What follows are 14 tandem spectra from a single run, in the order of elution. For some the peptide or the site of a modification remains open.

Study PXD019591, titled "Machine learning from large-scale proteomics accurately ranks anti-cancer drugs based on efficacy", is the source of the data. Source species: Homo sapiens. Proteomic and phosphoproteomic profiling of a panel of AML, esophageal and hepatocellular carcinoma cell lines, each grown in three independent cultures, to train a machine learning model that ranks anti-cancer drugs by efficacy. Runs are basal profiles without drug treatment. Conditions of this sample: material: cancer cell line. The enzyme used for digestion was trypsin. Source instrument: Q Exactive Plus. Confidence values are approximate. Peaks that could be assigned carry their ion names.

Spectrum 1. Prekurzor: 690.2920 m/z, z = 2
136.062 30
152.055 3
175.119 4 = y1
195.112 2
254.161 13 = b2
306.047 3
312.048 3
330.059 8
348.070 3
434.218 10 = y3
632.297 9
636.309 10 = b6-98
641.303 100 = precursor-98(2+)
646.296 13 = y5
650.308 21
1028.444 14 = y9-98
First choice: PRPSES(ph)PDQMR - 80% / PRPS(ph)ESPDQMR - 10%
The fragments leave the site open.

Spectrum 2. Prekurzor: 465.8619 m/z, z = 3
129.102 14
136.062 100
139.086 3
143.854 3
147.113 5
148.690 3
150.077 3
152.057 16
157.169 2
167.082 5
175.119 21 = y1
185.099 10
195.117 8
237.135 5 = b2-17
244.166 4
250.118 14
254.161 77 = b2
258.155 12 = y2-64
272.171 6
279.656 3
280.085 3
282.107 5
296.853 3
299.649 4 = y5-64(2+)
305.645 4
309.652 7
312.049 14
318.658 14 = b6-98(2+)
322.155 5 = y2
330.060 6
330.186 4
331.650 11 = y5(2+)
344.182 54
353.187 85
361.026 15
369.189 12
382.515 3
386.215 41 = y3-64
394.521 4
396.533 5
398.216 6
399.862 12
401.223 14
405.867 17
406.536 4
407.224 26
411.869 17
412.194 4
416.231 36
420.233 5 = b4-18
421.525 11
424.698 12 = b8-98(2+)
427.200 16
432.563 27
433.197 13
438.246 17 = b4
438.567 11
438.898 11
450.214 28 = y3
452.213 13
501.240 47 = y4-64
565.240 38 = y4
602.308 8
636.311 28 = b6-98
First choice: PRPSES(ph)PDQM(ox)R - 95%
Mods: phosphorylation on S6 and oxidation on M10; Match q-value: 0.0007

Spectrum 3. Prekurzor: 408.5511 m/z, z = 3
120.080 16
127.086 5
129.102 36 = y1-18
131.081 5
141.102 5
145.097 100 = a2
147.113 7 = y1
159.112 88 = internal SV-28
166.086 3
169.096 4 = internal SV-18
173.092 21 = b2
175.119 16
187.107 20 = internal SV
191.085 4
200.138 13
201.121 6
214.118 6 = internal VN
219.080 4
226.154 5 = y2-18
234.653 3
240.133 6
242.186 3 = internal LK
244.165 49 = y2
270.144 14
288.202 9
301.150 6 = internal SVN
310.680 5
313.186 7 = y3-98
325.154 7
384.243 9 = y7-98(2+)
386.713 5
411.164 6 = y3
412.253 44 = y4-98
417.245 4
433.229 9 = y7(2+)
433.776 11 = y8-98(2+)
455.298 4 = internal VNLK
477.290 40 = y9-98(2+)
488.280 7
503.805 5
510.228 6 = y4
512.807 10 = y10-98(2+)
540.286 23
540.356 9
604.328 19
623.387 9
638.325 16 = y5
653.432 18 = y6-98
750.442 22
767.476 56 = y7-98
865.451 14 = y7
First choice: TASVNLKVS(ph)PK - 99%
Mods: phosphorylation on S9; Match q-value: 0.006

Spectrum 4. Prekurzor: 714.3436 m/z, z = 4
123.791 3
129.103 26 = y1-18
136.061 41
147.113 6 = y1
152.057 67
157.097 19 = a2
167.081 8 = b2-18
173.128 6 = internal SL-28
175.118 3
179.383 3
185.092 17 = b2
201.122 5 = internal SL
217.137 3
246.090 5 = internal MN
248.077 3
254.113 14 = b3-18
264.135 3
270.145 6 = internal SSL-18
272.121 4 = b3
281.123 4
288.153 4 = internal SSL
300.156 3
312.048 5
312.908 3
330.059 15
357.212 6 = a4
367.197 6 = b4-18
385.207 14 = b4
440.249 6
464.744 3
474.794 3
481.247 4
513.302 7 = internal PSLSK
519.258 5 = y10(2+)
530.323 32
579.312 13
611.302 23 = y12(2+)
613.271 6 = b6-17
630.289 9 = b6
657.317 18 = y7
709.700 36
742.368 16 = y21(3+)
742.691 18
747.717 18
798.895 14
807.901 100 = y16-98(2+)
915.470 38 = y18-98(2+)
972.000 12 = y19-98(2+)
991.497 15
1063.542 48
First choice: PSSLMNPSLSKPNIS(ph)PSHSRPPGGSDK - 90%
Mods: phosphorylation on S15

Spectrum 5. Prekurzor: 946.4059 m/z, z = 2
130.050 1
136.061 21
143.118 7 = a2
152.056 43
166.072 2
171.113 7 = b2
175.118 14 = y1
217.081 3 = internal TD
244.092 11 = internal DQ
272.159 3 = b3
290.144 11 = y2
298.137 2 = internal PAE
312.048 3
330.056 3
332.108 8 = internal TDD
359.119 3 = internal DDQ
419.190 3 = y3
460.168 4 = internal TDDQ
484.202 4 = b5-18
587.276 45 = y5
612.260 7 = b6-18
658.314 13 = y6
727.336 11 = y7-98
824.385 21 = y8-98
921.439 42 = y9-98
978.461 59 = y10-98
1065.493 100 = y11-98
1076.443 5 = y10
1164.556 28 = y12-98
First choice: GLTDDQVSGPPS(ph)APAEDR - 99%
Mods: phosphorylation on S12; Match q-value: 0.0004

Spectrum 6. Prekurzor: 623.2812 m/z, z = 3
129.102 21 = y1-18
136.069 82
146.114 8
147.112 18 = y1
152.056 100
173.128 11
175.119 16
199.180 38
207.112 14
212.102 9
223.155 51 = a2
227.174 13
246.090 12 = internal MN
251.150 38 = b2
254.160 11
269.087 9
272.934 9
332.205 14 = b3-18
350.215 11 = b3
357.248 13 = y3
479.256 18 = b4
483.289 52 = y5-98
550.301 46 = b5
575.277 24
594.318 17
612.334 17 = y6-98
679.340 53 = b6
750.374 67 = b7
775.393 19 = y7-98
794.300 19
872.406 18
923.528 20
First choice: HIVEAEAMNYEGS(ph)PIK - 99%
Mods: phosphorylation on S13

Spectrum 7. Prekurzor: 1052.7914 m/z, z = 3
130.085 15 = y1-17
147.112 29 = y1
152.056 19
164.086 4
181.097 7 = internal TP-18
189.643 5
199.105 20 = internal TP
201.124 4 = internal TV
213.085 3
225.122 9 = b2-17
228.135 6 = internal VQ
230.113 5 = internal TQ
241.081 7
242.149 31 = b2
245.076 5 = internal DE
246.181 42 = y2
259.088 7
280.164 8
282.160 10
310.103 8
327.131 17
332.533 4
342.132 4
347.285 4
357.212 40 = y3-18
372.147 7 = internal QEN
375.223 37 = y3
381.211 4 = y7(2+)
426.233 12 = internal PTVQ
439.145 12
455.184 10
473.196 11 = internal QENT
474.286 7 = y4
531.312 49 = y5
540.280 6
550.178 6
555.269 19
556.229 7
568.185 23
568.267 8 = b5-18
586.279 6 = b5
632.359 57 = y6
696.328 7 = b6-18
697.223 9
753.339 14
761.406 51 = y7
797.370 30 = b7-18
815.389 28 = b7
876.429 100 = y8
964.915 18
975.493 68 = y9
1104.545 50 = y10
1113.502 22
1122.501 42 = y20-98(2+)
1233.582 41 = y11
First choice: IQENTQTPTVQEES(ph)EEEEVDETGVEVK - 80% / IQENTQTPT(ph)VQEESEEEEVDETGVEVK - 20%
The fragments leave the site open.

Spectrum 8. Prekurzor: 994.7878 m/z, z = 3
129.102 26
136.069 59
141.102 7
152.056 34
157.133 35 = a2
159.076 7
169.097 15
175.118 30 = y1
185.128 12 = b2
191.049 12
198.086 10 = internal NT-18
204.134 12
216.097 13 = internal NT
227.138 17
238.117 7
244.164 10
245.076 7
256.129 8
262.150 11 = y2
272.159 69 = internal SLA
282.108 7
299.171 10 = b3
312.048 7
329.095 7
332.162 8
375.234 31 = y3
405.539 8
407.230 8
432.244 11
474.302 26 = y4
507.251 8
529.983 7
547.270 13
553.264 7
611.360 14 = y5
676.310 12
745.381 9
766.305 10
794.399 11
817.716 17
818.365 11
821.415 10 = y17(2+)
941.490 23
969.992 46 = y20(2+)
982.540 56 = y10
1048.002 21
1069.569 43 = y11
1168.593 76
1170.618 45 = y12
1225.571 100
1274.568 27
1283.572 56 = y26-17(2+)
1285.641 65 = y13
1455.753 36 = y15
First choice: ALNTTDSSSS(ph)PSLADGIDTSGGGSIHVISR - 35% / ALNTTDSS(ph)SSPSLADGIDTSGGGSIHVISR - 15% / ALNTTDS(ph)SSSPSLADGIDTSGGGSIHVISR - 15% / ALNTTDSSS(ph)SPSLADGIDTSGGGSIHVISR - 10%
The fragments leave the site open.

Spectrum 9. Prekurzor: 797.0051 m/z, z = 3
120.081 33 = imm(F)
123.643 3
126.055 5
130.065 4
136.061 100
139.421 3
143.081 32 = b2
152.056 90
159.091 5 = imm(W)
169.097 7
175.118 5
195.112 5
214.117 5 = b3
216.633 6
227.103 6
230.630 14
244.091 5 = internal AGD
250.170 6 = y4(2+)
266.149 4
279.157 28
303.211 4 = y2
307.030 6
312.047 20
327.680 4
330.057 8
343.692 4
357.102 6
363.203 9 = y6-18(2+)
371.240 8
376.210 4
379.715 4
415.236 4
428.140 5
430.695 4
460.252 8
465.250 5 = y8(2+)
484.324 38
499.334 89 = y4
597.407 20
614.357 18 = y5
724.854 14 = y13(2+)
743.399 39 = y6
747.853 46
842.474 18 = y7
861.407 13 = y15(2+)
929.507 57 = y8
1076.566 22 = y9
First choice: AAAGDS(ph)DSWDADAFSVEDPVRK - 95%
Mods: phosphorylation on S6; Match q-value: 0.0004

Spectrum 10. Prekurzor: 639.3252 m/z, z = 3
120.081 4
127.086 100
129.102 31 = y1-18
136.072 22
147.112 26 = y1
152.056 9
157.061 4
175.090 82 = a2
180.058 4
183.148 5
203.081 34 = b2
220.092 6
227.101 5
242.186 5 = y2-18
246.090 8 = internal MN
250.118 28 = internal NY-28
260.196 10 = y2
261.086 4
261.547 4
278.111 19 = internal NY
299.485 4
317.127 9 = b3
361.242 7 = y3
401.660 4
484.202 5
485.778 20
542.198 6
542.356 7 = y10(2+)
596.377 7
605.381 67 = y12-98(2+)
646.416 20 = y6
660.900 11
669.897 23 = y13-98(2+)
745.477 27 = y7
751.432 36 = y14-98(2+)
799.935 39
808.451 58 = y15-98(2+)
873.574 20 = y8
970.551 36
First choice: AMNYEGS(ph)PIKVTLATLK - 99%
Mods: phosphorylation on S7

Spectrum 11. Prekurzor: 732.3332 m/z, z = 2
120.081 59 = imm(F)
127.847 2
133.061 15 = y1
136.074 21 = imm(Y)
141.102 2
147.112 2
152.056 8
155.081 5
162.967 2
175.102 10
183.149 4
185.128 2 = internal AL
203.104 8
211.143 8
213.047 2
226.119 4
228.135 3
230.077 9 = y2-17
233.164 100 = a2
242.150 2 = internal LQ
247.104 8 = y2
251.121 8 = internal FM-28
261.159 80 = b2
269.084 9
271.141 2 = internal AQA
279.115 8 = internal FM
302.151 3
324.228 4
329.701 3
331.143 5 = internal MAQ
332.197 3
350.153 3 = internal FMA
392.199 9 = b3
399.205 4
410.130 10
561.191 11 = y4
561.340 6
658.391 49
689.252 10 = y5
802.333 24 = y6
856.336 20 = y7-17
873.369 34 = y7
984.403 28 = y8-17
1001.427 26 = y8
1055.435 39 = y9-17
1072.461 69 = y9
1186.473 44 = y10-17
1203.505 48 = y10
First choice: LFMAQALQEYNN plus a sodium ion in place of a proton (+21.982 Da), site not determined - 90%

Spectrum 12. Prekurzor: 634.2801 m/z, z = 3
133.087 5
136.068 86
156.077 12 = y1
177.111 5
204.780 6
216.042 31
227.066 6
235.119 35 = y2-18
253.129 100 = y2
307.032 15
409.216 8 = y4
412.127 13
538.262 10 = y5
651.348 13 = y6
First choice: NS(ph)FNNPAYYVLEGVPH - 45% / NSFNNPAY(ph)YVLEGVPH - 25% / NSFNNPAYY(ph)VLEGVPH - 20%
The fragments leave the site open.

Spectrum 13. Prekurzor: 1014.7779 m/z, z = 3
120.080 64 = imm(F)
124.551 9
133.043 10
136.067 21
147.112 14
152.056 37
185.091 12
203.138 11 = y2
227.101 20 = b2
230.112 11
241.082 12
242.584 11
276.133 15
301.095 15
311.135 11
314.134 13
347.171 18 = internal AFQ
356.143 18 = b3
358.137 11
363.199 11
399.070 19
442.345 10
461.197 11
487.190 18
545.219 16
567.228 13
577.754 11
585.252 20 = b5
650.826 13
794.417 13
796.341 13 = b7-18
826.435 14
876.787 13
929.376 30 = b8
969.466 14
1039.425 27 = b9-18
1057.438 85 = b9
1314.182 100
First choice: PEETQTQDQPM(ox)EEEEVETFAFQAEIA - 60%

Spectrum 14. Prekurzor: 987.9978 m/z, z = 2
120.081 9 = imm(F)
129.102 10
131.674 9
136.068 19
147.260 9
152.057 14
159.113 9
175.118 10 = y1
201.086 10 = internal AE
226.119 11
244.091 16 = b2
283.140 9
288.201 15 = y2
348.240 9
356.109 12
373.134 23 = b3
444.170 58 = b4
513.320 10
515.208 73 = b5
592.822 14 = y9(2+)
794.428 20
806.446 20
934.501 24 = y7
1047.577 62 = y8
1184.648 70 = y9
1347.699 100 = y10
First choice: (carb)-EAEAAIYHLQLFEELR - 90%
Mods: carbamylation on the N-terminus; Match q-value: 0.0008